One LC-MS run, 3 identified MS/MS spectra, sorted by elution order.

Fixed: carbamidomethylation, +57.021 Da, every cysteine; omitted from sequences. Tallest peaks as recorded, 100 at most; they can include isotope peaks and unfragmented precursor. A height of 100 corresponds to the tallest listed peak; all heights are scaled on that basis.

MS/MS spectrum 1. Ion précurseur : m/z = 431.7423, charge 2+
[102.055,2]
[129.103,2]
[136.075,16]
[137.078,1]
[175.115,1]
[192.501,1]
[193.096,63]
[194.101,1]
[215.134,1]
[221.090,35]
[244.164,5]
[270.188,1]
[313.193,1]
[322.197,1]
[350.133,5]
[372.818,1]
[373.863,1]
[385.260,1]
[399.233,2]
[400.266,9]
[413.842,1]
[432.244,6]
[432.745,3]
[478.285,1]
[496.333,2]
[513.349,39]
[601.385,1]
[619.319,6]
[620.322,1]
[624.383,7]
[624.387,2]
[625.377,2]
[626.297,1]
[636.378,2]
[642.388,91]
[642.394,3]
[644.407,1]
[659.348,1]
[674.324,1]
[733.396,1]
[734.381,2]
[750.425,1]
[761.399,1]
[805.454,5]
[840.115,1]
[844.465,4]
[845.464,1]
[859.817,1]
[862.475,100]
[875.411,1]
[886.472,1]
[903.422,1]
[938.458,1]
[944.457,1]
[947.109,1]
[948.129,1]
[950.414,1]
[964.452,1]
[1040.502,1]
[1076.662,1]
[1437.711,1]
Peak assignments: 244.164 [y2+] | 400.266 [y3+] | 513.349 [y4+] | 642.394 [y5+] | 805.454 [y6+] | 221.090 [b2+] | 350.133 [b3+] | 619.319 [b5+] | 129.103 [y1-H2O+] | 624.383 [y5-H2O+] | 193.096 [a2+] | 862.475 [prec+] | 399.233 [int(EIR)] | 102.055 [immonium E] | 136.075 [immonium Y] | 137.078 [immonium Y iso1] | 194.101 [a2+ iso1] | 620.322 [b5+ iso1]
Proposed peptide: GYEIRPK
Conf.: high
Could also be: none in contention
PTMs: none
Precursor mass error: -0.9 ppm
Intensity explained: 69%
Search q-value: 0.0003
From protein: Protein PHLOEM PROTEIN 2-LIKE A1-like (E5676_scaffold1317G00730, A0A5D3BZV6)
Neutral mass: 861.470 Da
Residues the ladder does not order: P6-K7

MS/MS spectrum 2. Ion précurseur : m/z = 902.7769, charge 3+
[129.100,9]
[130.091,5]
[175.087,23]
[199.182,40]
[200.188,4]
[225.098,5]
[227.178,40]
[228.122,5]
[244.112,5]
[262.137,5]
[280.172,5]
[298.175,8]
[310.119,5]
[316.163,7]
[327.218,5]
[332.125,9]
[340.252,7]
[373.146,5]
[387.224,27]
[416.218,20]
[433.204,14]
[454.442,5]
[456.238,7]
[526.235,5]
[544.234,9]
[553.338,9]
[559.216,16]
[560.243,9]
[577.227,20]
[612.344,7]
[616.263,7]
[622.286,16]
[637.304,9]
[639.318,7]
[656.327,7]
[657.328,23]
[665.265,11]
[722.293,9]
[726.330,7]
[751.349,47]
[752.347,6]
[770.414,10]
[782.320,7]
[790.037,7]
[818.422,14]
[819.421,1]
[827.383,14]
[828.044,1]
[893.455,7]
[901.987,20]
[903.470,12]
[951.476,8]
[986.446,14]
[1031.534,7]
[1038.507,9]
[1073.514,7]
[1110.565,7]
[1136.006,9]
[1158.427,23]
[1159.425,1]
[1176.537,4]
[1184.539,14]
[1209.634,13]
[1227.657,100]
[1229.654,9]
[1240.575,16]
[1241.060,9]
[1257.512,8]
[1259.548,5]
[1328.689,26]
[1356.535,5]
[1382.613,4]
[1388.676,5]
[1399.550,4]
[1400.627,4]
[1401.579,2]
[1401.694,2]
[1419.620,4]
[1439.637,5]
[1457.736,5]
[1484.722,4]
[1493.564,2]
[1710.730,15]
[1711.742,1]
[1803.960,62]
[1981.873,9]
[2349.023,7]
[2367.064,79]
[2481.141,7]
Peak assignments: 622.286 [y6+] | 782.320 [y7+] | 1158.427 [y10+] | 1257.512 [y11+] | 1356.535 [y12+] | 1710.730 [y15+] | 1981.873 [y18+] | 2367.064 [y22+] | 1240.575 [y23++] | 827.383 [y23+++] | 227.178 [b2+] | 2349.023 [y22-H2O+] | 199.182 [a2+] | 298.175 [int(LPS)] | 332.125 [int(AME)] | 544.234 [int(PSSNGT)] | 553.338 [int(PEKVV)] | 200.188 [a2+ iso1] | 1159.425 [y10+ iso1] | 1711.742 [y15+ iso1]
Proposed peptide: LILPSSNGTIPEKVVCSECGSAMEK
Conf.: fairly high
Could also be: none in contention
PTMs: only the fixed ones
Precursor mass error: +0.5 ppm
Intensity explained: 29%
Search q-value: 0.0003
From protein: Protein SIEVE ELEMENT OCCLUSION B (E6C27_scaffold501G001880, A0A5A7V141)
Neutral mass: 2705.309 Da
Residues the ladder does not order: P4-N7, G8-I10, P11-K13, C16-E18, G20-K25

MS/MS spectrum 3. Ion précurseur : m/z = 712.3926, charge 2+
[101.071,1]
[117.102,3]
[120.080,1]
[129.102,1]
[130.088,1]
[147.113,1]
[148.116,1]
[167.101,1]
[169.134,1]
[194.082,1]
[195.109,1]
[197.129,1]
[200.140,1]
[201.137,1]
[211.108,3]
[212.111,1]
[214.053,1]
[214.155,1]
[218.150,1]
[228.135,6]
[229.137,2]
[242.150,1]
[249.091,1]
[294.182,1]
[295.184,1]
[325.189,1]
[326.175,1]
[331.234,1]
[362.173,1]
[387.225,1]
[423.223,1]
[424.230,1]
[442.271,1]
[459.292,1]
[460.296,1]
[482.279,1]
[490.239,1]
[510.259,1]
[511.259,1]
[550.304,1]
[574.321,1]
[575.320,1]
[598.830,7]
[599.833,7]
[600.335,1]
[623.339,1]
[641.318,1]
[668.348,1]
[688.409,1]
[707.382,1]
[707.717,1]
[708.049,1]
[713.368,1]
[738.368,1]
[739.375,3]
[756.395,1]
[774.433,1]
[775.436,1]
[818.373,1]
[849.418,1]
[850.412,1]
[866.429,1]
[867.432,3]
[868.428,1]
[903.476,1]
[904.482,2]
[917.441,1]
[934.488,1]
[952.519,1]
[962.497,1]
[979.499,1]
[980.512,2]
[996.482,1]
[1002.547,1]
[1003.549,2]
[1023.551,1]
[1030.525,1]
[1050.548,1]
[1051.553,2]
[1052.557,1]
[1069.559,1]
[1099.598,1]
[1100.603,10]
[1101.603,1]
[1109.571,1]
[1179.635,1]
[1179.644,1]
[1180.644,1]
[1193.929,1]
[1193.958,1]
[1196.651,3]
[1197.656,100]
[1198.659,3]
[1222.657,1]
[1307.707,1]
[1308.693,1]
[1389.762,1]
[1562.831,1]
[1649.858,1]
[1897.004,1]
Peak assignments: 147.113 [y1+] | 218.150 [y2+] | 331.234 [y3+] | 459.292 [y4+] | 574.321 [y5+] | 774.433 [y7+] | 903.476 [y8+] | 1002.547 [y9+] | 1099.598 [y10+] | 550.304 [y10++] | 1196.651 [y11+] | 598.830 [y11++] | 228.135 [b2+] | 325.189 [b3+] | 129.102 [y1-H2O+] | 130.088 [y1-NH3+] | 442.271 [y4-NH3+] | 1179.635 [y11-NH3+] | 211.108 [b2-NH3+] | 200.140 [a2+] | 101.071 [immonium Q] | 148.116 [y1+ iso1] | 212.111 [b2-NH3+ iso1] | 229.137 [b2+ iso1] | 460.296 [y4+ iso1] | 1180.644 [y11-NH3+ iso1]
Proposed peptide: VQPPVESLDQLAK
Conf.: fairly high
Could also be: none in contention
PTMs: none
Precursor mass error: -0.8 ppm
Intensity explained: 16%
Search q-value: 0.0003
From protein: monodehydroascorbate reductase (NADH) (E5676_scaffold352G003660, A0A5D3DNM4)
Neutral mass: 1422.771 Da
Residues the ladder does not order: V1-Q2, S7-L8

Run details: Source species: Cucumis melo var. momordica. The study characterises the proteome of extracellular vesicles isolated from melon phloem sap and asks how it changes in response to aphid infestation. Vesicle samples from aphid-infested and non-infested plants were analysed; each run holds two pooled samples, with two runs per condition. Digestion of the proteins employed trypsin. Spectra from TripleTOF 5600.